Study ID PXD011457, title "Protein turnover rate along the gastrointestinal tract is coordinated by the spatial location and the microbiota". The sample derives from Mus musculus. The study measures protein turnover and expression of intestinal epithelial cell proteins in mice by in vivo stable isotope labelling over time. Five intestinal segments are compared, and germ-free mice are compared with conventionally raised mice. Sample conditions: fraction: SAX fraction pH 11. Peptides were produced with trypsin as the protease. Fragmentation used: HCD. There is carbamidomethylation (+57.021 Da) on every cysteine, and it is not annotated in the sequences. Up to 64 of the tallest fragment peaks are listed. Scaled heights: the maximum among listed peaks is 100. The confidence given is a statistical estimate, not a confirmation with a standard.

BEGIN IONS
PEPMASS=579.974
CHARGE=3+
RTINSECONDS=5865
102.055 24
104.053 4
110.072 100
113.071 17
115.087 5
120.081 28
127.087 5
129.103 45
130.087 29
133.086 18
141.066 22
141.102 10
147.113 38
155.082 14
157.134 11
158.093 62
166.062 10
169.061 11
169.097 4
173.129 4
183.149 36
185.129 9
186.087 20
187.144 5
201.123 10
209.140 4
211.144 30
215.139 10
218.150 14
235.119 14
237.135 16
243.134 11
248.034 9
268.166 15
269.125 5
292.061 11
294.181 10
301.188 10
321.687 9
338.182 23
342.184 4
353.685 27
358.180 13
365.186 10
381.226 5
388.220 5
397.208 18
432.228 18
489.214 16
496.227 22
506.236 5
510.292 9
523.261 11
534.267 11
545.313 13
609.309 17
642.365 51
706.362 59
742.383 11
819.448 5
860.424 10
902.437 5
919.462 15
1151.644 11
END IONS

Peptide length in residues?
16 amino acid residues.

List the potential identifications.
NATVHPGLELPLMM[Oxidation]AK - high; else NATVHPGLELPLM[Oxidation]MAK - very low
The peaks do not settle the modification site.

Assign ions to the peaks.
immonium E 102.055; immonium M 104.053; immonium H 110.072; int. PG-CO 127.087; y1-H2O 129.103; y1-NH3 130.087; y1 147.113; int. PG 155.082; a2 158.093; b2-NH3 169.061; int. LP-CO 183.149; b2 186.087; y2-NH3 201.123; int. VH-CO 209.140; int. LP 211.144; int. LE-CO 215.139; y2 218.150; int. HP 235.119; int. VH 237.135; int. LE 243.134; int. PGL 268.166; b3-H2O 269.125; y3-CH4SO 301.188; y6-CH4SO^2 321.687; int. TVH 338.182; int. PLM 342.184; y6^2 353.685; y3 365.186; int. PGLE 397.208; y4-CH4SO 432.228; y4 496.227; b5-NH3 506.236; int. PGLEL 510.292; b5 523.261; y5-CH4SO 545.313; y5 609.309; y6-CH4SO 642.365; y6 706.362; y7 819.448; b9-NH3 902.437; b9 919.462; y11-CH4SO 1151.644